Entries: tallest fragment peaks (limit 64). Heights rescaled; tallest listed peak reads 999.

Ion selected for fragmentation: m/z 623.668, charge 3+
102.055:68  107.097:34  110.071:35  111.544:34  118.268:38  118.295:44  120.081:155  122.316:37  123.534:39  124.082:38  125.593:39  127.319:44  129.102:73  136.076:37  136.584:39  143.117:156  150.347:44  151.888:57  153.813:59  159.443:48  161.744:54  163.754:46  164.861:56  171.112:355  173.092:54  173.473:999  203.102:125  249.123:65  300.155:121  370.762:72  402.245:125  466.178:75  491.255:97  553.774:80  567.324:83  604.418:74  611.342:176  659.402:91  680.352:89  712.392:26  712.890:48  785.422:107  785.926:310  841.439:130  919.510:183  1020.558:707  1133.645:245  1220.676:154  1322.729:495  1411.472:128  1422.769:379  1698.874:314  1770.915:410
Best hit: VAEFTTSLTNFQKVQR [0.99]
Mods: none
Share of listed intensity explained: 44%
Bonds covered: 8 of 15
Protein's organism: Homo sapiens
Precursor neutral mass: 1867.982 Da
Ion assignments: 102.06 E immonium, 120.08 F immonium, 143.12 a2, 171.11 b2, 203.10 internal TT, 249.12 internal FT, 300.16 b3, 402.25 y3, 567.32 y9++, 785.42 y13++, 919.51 y7, 1020.56 y8, 1133.65 y9, 1220.68 y10, 1422.77 y12, 1698.87 y14

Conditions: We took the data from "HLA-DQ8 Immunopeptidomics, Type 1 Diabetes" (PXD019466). Source species: Homo sapiens. Cells lysed, HLA-DQ purified with anti-DQ antibody (SPV-L3), peptides eluted with acetic acid, RP-HPLC fractionated, concatenated fractions analysed by nanoLC on Orbitrap Fusion, data-dependent acquisition. Sample details: material: B lymphoblastoid cells (EBV-transformed), HLA-DQ8 immunopurified peptides; extract: anti-HLA-DQ immunoaffinity, acid elution. Protease digestion: not performed. Run on Orbitrap Fusion.